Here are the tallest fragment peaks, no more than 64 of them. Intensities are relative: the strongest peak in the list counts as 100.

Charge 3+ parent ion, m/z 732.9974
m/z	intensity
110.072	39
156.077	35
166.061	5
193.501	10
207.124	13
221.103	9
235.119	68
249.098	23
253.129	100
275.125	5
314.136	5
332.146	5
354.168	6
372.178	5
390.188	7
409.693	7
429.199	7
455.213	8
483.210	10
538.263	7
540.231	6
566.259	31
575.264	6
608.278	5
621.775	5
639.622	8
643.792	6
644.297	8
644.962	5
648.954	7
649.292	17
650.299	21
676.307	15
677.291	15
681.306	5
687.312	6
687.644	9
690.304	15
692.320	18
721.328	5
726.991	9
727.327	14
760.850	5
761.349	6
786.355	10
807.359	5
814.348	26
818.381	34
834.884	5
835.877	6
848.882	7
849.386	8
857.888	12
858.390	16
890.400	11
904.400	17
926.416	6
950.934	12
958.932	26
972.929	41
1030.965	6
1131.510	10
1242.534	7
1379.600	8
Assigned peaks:
- 110.072: immonium H
- 156.077: y1
- 221.103: a2
- 235.119: y2-H2O
- 249.098: b2
- 253.129: y2
- 275.125: int(HH)
- 332.146: int(HGH)
- 372.178: y3-H2O
- 390.188: y3
- 409.693: y7++
- 429.199: int(HPHG)
- 455.213: a4
- 483.210: b4
- 540.231: b5
- 566.259: int(PHGHH)
- 575.264: y10++
- 621.775: b11++
- 643.792: y11++
- 644.297: y11++ iso1
- 649.292: a6
- 650.299: y17+++
- 677.291: b6
- 690.304: b12++
- 692.320: y12++
- 721.328: y6
- 726.991: prec-H2O+++
- 727.327: prec-NH3+++
- 760.850: y13++
- 761.349: y13++ iso1
- 786.355: a7
- 807.359: b14++
- 814.348: b7
- 818.381: y7
- 835.877: b15++
- 857.888: y15++
- 858.390: y15++ iso1
- 904.400: b16++
- 926.416: y16++
- 972.929: b17++
- 1242.534: b11
- 1379.600: b12
Peptide matches: {"[Gln->pyro-Glu]-QHPHGHHPHGHHPHGHHPH": 0.99}
Chemical formula: C97H121N41O21
Theoretical neutral mass: 2195.9661 Da
Precursor mass error: +2.0 ppm
Intensity explained: 78%
Bond coverage: 16 of 18
Organism: Homo sapiens

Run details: Taxonomy: Homo sapiens. Recorded for this sample: material: blood plasma. Spectra were acquired by HCD fragmentation.